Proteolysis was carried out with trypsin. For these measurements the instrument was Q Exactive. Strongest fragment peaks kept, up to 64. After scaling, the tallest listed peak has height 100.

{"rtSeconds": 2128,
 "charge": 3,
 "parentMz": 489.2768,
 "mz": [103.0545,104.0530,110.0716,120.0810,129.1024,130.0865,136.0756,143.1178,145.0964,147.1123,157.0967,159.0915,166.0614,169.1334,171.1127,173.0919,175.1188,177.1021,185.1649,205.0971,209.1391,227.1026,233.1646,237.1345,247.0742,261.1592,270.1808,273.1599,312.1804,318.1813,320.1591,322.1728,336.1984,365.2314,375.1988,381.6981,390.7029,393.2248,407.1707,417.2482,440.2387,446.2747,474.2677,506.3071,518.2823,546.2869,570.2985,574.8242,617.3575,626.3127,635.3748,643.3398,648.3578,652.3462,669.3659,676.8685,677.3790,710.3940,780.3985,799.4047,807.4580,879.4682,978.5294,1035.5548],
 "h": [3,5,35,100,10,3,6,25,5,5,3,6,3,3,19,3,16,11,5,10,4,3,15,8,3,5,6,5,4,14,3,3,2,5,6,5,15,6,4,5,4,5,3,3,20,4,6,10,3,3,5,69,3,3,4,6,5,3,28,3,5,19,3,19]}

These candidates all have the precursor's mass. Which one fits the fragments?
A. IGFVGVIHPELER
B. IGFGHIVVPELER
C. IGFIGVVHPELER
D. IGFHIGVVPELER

(C)
Match counts for b and y ions: 13 for A, 11 for B, 17 for C and 10 for D.

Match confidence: 99%
Matched peaks: Imm-H (110.0716) | Imm-F (120.0810) | int(GV-CO) (129.1024) | a2+ (143.1178) | int(GV) (157.0967) | b2+ (171.1127) | y1+ (175.1188) | int(GF-CO) (177.1021) | int(GF) (205.0971) | int(VH-CO) (209.1391) | int(PE) (227.1026) | int(FI-CO) (233.1646) | int(VH) (237.1345) | int(FI) (261.1592) | int(IGV) (270.1808) | b3+ (318.1813) | y5++ (322.1728) | y6-H2O++ (381.6981) | y6++ (390.7029) | int(GVVH) (393.2248) | y3+ (417.2482) | y7++ (440.2387) | y9++ (518.2823) | y4+ (546.2869) | y10++ (574.8242) | y5-NH3+ (626.3127) | y5+ (643.3398) | y11++ (648.3578) | y12++ (676.8685) | y6+ (780.3985) | y7+ (879.4682) | y8+ (978.5294) | y9+ (1035.5548)